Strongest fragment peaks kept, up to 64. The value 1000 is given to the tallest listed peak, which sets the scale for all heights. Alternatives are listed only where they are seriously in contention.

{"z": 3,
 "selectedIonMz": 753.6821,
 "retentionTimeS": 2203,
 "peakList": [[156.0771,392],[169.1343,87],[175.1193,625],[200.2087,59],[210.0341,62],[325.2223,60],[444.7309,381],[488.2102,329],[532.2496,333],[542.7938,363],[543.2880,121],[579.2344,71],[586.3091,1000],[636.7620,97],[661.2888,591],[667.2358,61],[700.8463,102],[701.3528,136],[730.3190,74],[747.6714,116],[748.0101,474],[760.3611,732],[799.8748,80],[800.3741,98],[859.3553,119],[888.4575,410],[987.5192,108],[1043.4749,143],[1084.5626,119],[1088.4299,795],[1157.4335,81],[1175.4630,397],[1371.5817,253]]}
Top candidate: SREDGGQEGGDSPVKVEQGGDR (high, 99%)
Modifications: none | Theoretical neutral mass: 2258.0159 Da | Precursor mass error: +3.8 ppm | Bond coverage: 11 of 21 | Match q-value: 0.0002 | Protein match: Hyaluronan/mRNA-binding protein domain-containing protein (NEMVEDRAFT_v1g240667, A7RTY8) | Residues the ladder does not order: S1-D4, G5-Q7, G9-D11, Q18-D21
Interpreted peaks: 175.12 [y1+], 532.25 [y5+], 661.29 [y6+], 760.36 [y7+], 888.46 [y8+], 444.73 [y8++], 987.52 [y9+], 1084.56 [y10+], 542.79 [y10++], 586.31 [y11++], 700.85 [y14++], 488.21 [b4+], 730.32 [b7+], 859.36 [b8+], 1088.43 [b11+], 1175.46 [b12+], 636.76 [b13++], 1371.58 [b14+], 799.87 [b16++], 1157.43 [b12-H2O+], 579.23 [b12-H2O++], 747.67 [p-H2O+++], 748.01 [p-NH3+++], 325.22 [PVK internal], 701.35 [y14++ 13C], 800.37 [b16++ 13C]

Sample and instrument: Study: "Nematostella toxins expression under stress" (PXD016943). Species of origin: Nematostella vectensis. Recorded for this sample: material: whole polyps (3 females pooled); strain: North Carolina population; treatment: control (20 °C, normal conditions). Proteolysis was carried out with trypsin. Fragment spectra were generated by HCD and measured on Q Exactive.